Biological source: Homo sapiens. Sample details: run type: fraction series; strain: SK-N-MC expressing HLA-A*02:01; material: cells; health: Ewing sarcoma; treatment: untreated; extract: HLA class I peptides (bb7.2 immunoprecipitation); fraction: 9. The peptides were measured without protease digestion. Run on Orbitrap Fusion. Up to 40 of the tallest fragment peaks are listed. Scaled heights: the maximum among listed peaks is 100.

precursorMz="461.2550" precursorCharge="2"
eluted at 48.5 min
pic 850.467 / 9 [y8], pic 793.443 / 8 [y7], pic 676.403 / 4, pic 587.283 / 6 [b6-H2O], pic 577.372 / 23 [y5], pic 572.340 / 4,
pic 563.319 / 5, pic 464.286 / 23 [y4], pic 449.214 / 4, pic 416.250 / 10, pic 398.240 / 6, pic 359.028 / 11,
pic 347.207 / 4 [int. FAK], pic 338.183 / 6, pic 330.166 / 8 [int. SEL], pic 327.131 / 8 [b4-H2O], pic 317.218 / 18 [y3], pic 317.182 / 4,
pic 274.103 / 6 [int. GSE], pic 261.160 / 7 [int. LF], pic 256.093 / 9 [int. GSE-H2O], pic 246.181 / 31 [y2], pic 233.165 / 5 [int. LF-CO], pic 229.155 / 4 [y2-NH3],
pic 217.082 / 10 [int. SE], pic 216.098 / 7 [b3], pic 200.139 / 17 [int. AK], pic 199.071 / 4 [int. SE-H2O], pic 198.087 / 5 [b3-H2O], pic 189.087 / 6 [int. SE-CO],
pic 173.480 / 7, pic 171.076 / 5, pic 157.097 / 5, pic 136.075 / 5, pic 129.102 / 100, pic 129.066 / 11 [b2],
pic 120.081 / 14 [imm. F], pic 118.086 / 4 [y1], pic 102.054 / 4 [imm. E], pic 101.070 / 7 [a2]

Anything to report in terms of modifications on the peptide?
No, none.

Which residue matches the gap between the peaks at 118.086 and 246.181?
The spacing of 128.095 matches lysine (K), whose residue mass is 128.095.

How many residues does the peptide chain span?
Its length is 9 residues.

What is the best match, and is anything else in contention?
AGSELFAKV (0.99)